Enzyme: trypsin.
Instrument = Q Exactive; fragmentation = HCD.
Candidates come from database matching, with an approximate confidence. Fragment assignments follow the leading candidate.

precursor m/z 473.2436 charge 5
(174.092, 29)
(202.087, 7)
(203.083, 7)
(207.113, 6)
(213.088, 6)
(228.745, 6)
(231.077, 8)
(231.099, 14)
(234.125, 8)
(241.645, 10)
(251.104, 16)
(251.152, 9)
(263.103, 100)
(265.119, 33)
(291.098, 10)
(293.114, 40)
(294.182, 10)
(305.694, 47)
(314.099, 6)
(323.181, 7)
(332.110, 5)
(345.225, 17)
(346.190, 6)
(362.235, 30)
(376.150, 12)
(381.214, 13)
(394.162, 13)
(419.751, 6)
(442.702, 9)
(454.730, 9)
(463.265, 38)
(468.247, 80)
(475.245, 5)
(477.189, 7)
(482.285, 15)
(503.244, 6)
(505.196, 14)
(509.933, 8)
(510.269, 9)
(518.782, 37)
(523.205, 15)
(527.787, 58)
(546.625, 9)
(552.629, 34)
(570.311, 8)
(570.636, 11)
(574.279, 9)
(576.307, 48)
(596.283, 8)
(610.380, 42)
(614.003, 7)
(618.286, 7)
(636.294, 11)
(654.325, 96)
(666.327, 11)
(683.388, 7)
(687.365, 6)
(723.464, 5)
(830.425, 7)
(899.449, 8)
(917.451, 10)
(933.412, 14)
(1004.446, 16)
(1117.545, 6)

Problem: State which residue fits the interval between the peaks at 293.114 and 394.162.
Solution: The gap is 101.048, which matches threonine (T), residue mass 101.048.

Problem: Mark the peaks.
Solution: 203.083 is internal AM, 213.088 is internal ET-H2O, 231.099 is internal ET, 251.152 is internal IH, 265.119 is a_2, 293.114 is b_2, 305.694 is y_5++, 314.099 is internal ESD-H2O, 332.110 is internal ESD, 362.235 is y_6++, 376.150 is b_3-H2O, 394.162 is b_3, 419.751 is y_7++, 463.265 is y_8++, 503.244 is internal MRQS, 505.196 is b_4-H2O, 518.782 is y_9-H2O++, 523.205 is b_4, 527.787 is y_9++, 552.629 is y_14+++, 576.307 is y_15+++, 596.283 is b_10-H2O++, 610.380 is y_5, 614.003 is y_16+++, 636.294 is b_5, 723.464 is y_6

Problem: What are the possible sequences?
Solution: YETELAMRQSVESDIHGLRK [99%]